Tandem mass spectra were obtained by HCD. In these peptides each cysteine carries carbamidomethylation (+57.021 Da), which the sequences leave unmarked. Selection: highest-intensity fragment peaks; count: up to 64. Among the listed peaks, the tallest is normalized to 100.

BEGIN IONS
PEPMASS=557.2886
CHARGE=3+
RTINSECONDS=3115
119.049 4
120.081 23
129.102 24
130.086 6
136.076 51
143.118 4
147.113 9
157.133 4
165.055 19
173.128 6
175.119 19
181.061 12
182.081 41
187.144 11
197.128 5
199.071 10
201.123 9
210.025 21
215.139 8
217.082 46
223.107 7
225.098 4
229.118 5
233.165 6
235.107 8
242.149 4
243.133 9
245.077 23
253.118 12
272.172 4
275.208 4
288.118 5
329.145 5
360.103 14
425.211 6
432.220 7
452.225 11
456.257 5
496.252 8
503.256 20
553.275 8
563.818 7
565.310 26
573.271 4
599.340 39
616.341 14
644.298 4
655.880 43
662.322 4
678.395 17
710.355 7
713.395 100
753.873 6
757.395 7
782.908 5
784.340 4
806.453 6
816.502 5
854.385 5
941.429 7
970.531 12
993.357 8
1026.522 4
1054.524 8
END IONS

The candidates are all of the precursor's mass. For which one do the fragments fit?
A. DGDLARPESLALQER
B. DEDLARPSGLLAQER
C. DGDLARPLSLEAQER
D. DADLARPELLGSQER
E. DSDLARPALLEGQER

B, DEDLARPSGLLAQER.

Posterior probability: 0.99
Matched peaks:
m/z 713.40: y13^2+
m/z 217.08: a2
m/z 655.88: y12^2+
m/z 599.34: y11^2+
m/z 245.08: b2
m/z 503.26: y4
m/z 175.12: y1
m/z 616.34: y5
m/z 360.10: b3
m/z 970.53: y9
m/z 201.12: internal-DL-CO
m/z 1054.52: b10
m/z 941.43: b9
m/z 563.82: y10^2+
m/z 432.22: y3
m/z 456.26: internal-DLAR
m/z 229.12: internal-DL
m/z 329.15: internal-AQE
m/z 1026.52: a10